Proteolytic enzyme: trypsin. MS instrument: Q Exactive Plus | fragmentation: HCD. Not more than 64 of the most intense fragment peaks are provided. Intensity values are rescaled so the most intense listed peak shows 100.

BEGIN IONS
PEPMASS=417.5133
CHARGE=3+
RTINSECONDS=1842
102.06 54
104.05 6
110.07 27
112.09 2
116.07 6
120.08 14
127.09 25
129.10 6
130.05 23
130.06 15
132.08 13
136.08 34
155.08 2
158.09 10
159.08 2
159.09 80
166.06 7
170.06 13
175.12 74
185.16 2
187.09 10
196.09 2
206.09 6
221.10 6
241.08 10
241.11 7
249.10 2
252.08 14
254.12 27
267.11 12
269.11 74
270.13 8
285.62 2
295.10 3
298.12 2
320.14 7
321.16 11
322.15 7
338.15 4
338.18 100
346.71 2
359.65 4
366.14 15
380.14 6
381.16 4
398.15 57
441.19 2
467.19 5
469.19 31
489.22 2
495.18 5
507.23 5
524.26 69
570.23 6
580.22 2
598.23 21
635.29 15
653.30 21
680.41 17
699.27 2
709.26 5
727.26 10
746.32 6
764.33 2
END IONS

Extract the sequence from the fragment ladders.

The precursor ion (m/z 417.5133, charge 3+) has a neutral mass of 1249.518 Da.

The y-ion series, read from the C-terminus, with a start of 19.018 (water plus a proton):
y1 175.12: +156.10 = R
y2 338.18: +163.06 = Y
y3 524.26: +186.08 = W
y4 653.30: +129.04 = E
Beyond the last y ion, up to the whole peptide (MH+): 597.23 = residues left unassigned

The b ions, taken from the N-terminus, build up from a proton (1.007):
b2 269.11: +268.10 = a gap (could be H + M, in either order)
b3 398.15: +129.04 = E
b4 469.19: +71.04 = A
b5 598.23: +129.04 = E
b6 727.26: +129.03 = E
MH+ - H2O - last b ion: 505.25 = residues left unassigned

Partial sequence: {268.10}EAEEWYR.

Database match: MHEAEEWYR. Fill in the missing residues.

MH accounts for the 268.10 gap (calc. 268.099).
Peptide mass: 1249.519 Da (calculated).

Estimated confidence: confident
Fragment ions: 102.06 is E immonium, 104.05 is M immonium, 110.07 is H immonium, 112.09 is R-NH3 immonium, 136.08 is Y immonium, 158.09 is y1-NH3, 159.09 is W immonium, 175.12 is y1, 241.11 is a2, 249.10 is internal-HE-H2O, 254.12 is y3-NH3++, 267.11 is internal-HE, 269.11 is b2, 321.16 is y2-NH3, 338.18 is y2, 380.14 is b3-H2O, 398.15 is b3, 441.19 is a4, 467.19 is internal-HEAE, 469.19 is b4, 507.23 is y3-NH3, 524.26 is y3, 570.23 is a5, 580.22 is b5-H2O, 598.23 is b5, 635.29 is y4-H2O, 653.30 is y4, 709.26 is b6-H2O, 727.26 is b6, 764.33 is y5-H2O